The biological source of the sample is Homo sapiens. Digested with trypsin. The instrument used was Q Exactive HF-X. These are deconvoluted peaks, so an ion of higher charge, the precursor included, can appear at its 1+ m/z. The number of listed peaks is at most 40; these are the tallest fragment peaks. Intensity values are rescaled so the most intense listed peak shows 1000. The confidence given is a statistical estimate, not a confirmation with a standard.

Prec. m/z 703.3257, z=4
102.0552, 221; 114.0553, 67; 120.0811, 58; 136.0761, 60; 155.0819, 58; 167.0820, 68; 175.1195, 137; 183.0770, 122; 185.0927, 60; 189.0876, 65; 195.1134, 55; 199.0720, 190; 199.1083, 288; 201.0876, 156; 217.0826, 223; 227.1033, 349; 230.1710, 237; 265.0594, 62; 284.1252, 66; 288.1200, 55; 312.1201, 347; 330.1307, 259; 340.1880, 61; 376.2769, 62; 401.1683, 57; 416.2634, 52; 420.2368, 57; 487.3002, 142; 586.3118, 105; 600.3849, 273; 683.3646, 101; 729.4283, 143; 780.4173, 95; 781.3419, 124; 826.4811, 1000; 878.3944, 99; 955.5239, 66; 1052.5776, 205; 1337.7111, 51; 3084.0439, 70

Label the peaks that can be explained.
102.0552 imm(E), 114.0553 b1, 167.0820 internal SP-H2O, 175.1195 y1, 183.0770 b2-H2O, 185.0927 internal SP, 189.0876 internal TS, 195.1134 internal PP, 199.0720 internal SE-H2O, 199.1083 internal PT, 201.0876 b2, 217.0826 internal SE, 227.1033 internal PE, 265.0594 internal PS[Phospho], 288.1200 internal SEA, 312.1201 b3-H2O, 330.1307 b3, 340.1880 internal PEL, 401.1683 b4, 416.2634 y3, 487.3002 y4, 600.3849 y5, 729.4283 y6, 826.4811 y7, 955.5239 y8, 1052.5776 y9, 1337.7111 y12

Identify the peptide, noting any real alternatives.
* [Acetyl]-ASEAPS[Phospho]PPRS[Phospho]PPPPTSPEPELAQLR, probable

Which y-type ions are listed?
y1, y3, y4, y5, y6, y7, y8, y9 and y12.

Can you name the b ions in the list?
b1, b2, b3 and b4.

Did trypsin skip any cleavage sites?
Missed cleavage count: 1; located after R9.